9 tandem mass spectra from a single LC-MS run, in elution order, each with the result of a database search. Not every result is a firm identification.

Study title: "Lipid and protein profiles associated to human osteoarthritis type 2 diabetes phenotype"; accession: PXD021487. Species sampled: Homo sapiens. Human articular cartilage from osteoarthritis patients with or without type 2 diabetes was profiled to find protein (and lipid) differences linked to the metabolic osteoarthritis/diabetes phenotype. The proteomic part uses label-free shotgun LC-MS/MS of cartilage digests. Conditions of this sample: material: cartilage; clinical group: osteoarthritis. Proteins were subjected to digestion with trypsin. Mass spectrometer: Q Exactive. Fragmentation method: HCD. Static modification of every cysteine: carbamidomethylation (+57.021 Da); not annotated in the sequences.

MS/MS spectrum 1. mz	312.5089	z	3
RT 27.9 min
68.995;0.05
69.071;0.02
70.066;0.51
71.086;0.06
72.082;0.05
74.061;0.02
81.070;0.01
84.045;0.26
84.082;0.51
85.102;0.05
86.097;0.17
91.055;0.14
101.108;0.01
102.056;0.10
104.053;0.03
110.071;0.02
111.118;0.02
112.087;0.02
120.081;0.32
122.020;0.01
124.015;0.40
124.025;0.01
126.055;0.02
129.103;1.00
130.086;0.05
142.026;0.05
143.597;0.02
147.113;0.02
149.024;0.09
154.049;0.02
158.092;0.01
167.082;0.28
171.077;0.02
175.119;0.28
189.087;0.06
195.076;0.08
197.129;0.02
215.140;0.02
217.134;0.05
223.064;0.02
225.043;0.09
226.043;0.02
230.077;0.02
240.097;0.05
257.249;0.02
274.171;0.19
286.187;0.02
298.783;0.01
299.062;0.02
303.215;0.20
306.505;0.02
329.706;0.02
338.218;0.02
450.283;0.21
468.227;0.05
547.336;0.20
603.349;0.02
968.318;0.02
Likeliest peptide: EMKPFKR
Assignment confidence: 99%
From protein: SPARC-related modular calcium-binding protein 1 (SMOC1, Q9H4F8)
Ion assignments: 84.082 imm. K-17; 70.066 imm. P; 120.081 imm. F; 175.119 y1; 84.045 imm. E-18; 450.283 y3; 303.215 y2; 547.336 y4; 274.171 y4^2+; 102.056 a1; 468.227 b4-18; 217.134 y3-17^2+; 104.053 imm. M; 286.187 y2-17; 329.706 y5-17^2+; 306.505 p-18^3+; 143.597 y2-17^2+; 338.218 y5^2+; 112.087 imm. R-17; 158.092 y1-17; 101.108 imm. K

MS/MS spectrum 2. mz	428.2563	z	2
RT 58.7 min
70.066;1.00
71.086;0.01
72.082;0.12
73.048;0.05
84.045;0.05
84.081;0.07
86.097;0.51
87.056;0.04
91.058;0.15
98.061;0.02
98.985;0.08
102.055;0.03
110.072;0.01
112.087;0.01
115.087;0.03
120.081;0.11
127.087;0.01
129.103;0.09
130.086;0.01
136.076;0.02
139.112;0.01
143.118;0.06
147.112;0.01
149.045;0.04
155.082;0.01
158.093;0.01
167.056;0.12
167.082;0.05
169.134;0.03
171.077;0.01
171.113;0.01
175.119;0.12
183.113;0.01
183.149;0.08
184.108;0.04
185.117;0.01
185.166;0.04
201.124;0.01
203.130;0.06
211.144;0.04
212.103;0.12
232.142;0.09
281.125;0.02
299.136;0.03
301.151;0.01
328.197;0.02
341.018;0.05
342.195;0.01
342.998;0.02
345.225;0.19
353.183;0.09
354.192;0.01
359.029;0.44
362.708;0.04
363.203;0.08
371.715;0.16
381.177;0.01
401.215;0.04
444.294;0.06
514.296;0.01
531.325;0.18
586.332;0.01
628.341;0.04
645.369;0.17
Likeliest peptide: LPNSVLGR
Assignment confidence: 99%
From protein: EH domain-containing protein 2 (EHD2, Q9NZN4)
Ion assignments: 70.066 imm. P; 86.097 imm. L/I; 345.225 y3; 531.325 y5; 645.369 y6; 371.715 y7^2+; 212.103 internal PN; 72.082 imm. V; 175.119 y1; 232.142 y2; 183.149 a2; 363.203 y7-17^2+; 444.294 y4; 143.118 internal LG-28; 211.144 b2; 362.708 y7-18^2+; 87.056 imm. N; 184.108 internal PN-28; 628.341 y6-17; 299.136 internal PNS; 281.125 internal PNS-18; 328.197 y3-17; 158.093 y1-17; 301.151 internal NSV; 514.296 y5-17; 112.087 imm. R-17; 171.113 internal LG

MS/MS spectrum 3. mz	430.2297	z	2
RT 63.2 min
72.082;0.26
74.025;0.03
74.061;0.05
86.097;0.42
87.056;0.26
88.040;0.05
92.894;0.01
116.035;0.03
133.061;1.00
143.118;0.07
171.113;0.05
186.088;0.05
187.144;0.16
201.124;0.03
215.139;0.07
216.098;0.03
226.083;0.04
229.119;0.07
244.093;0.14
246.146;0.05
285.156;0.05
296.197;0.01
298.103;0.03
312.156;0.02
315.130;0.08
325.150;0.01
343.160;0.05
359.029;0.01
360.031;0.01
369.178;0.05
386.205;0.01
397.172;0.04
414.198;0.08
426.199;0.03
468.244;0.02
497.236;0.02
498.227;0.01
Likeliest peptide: VANEVTLN
Assignment confidence: 98%
From protein: Lumican (LUM, P51884)
Ion assignments: 133.061 y1; 86.097 imm. L/I; 87.056 imm. N; 72.082 imm. V; 187.144 internal TL-28; 244.093 internal NE; 315.130 internal ANE; 414.198 b4; 215.139 internal TL; 143.118 a2; 229.119 y2-17; 186.088 internal AN; 246.146 y2; 171.113 b2; 285.156 b3; 343.160 internal NEV; 74.061 imm. T; 226.083 internal NE-18; 397.172 b4-17; 116.035 y1-17; 201.124 internal VT; 216.098 internal NE-28; 325.150 internal NEV-18; 386.205 a4

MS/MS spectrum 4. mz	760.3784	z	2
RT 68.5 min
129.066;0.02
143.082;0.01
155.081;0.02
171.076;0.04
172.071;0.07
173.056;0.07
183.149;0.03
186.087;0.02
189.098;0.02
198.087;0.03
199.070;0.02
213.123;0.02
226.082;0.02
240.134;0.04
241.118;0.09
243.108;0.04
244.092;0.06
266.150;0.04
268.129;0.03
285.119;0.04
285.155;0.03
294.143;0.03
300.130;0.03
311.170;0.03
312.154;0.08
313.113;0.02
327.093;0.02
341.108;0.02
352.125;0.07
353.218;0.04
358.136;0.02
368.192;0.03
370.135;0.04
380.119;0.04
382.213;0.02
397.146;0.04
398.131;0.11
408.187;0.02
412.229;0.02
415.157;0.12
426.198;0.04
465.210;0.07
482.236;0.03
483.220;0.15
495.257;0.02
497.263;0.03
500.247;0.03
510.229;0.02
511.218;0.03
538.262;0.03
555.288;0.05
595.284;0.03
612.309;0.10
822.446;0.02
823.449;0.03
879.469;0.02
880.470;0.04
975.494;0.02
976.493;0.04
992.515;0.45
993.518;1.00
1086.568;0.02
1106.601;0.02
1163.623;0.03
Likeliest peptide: GNQVERPQMTFGR
Assignment confidence: 75%
Ion assignments: 992.515 y8; 172.071 b2; 511.218 b5-17; 300.130 b3; 975.494 y8-17; 510.229 b5-18

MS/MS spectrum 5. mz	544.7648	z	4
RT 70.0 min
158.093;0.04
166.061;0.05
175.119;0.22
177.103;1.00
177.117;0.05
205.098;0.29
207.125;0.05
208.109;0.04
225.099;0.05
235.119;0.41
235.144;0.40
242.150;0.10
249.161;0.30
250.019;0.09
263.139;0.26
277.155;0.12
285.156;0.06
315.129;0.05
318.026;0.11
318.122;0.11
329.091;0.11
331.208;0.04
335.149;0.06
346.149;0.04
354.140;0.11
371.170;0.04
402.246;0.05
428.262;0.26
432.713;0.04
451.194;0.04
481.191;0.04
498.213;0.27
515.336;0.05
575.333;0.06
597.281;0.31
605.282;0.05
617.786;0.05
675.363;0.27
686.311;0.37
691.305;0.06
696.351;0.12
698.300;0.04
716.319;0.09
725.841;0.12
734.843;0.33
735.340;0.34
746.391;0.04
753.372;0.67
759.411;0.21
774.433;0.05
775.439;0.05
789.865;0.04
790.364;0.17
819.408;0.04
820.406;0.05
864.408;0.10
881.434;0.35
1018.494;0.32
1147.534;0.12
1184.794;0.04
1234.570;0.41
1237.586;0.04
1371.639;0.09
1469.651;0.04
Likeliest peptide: GFVYLQPHSEHQGVVYCR
Assignment confidence: 99%
From protein: Platelet-derived growth factor receptor-like protein (PDGFRL, Q15198)
Ion assignments: 177.103 a2; 753.372 y6; 235.119 internal PH; 1234.570 y10; 235.144 internal VY-28; 686.311 y11^2+; 881.434 y7; 735.340 y12^2+ isotope; 734.843 y12^2+; 1018.494 y8; 597.281 y4; 249.161 internal YL-28; 205.098 b2; 498.213 y3; 263.139 internal VY; 175.119 y1; 790.364 y13-17^2+; 1147.534 y9; 277.155 internal YL; 725.841 y12-18^2+; 696.351 y5; 354.140 internal HSE; 318.122 y2-17; 242.150 internal LQ; 864.408 y7-17; 1371.639 y11; 285.156 internal QGV; 335.149 y2; 225.099 internal HS; 207.125 internal PH-28; 617.786 y10^2+; 158.093 y1-17; 789.865 y13-18^2+; 481.191 y3-17; 451.194 internal PHSE

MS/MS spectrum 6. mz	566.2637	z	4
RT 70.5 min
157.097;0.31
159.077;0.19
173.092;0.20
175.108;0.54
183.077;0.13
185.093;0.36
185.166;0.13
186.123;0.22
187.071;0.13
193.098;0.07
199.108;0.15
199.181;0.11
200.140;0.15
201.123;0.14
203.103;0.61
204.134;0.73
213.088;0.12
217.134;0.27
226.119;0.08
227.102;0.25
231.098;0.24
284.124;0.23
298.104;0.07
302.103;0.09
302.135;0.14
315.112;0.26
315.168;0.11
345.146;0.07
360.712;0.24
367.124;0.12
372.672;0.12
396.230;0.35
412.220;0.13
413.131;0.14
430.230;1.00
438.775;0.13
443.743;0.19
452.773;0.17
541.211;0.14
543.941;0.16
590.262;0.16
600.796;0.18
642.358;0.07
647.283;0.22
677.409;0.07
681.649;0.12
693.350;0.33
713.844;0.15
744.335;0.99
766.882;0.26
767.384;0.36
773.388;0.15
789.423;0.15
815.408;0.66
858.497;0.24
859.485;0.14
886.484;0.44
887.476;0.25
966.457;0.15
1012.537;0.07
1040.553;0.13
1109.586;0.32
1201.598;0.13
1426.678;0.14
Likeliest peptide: TTEADDPFKDRELPGCPEGK
Assignment confidence: 90%
From protein: SPARC-related modular calcium-binding protein 1 (SMOC1, Q9H4F8)
Ion assignments: 430.230 y4; 744.335 y7; 204.134 y2; 815.408 y14^2+; 203.103 b2; 175.108 a2; 185.093 b2-18; 767.384 y13^2+ isotope; 693.350 y12^2+; 315.112 internal PGC; 766.882 y13^2+; 227.102 internal PE; 231.098 internal TE; 284.124 internal PEG; 186.123 y2-18; 647.283 y6; 159.077 internal AD-28; 590.262 y5; 543.941 y14^3+; 199.108 internal PE-28; 541.211 internal PGCPE; 302.135 internal TEA; 412.220 y4-18; 187.071 internal AD; 213.088 internal DP; 372.672 y7^2+; 315.168 y3-18

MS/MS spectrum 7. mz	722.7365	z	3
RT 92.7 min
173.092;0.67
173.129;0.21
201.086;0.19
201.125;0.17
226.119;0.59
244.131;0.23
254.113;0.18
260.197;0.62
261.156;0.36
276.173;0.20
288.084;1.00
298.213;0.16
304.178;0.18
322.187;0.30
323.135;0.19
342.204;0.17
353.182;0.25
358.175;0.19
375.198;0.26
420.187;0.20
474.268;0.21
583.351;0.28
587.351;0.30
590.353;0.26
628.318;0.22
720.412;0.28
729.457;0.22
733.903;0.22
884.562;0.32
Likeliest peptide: DGDFKNLKNLHALILVNNK
Assignment confidence: 90%
From protein: Decorin (DCN, P07585)
Ion assignments: 288.084 b3; 261.156 y2; 884.562 y8; 587.351 y5; 322.187 internal LHA; 375.198 y3; 244.131 y2-17; 474.268 y4; 358.175 y3-17; 342.204 y6-17^2+; 298.213 internal ALI

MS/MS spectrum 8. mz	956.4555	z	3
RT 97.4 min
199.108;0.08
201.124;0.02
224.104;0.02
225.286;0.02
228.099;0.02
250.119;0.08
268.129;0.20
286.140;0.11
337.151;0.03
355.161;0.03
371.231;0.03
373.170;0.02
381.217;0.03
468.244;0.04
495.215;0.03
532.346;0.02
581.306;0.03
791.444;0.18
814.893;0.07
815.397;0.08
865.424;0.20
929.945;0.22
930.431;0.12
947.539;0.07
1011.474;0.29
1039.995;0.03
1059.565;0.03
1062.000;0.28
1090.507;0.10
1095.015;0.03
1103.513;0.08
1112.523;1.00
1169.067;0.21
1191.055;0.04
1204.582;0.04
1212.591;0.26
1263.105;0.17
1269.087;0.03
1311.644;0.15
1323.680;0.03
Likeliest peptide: SASPTSITTYETCQTYERPIAFTSR
Assignment confidence: 99%
From protein: Signal peptide, CUB and EGF-like domain-containing protein 1 (SCUBE1, Q8IWY4)
Ion assignments: 1112.523 y18^2+; 1011.474 y16^2+; 1062.000 y17^2+; 1212.591 y20^2+; 929.945 y15^2+; 1169.067 y19^2+; 865.424 y14^2+; 268.129 internal SPT-18; 791.444 y7; 1263.105 y21^2+; 1311.644 y22^2+; 286.140 internal SPT; 815.397 y13^2+ isotope; 199.108 internal PT; 1103.513 y18-18^2+; 814.893 y13^2+; 947.539 y8; 1059.565 y9-17; 1323.680 y11-17; 581.306 y5; 373.170 internal SPTS; 228.099 b3-18; 201.124 internal SI

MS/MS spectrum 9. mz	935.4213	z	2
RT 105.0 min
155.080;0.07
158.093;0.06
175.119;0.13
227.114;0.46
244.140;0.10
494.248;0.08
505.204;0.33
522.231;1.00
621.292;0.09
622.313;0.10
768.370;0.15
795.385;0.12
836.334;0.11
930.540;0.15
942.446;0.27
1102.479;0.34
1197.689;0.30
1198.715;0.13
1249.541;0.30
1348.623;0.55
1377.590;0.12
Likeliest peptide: SRYDVFCFTSNFNGR
Assignment confidence: 99%
From protein: Hyaluronan and proteoglycan link protein 1 (HAPLN1, P10915)
Ion assignments: 522.231 b4; 1348.623 y11; 227.114 b2-17; 1102.479 y9; 505.204 b4-17; 1249.541 y10; 942.446 y8; 768.370 b6; 175.119 y1; 795.385 y7; 1377.590 b11; 244.140 b2; 621.292 b5; 158.093 y1-17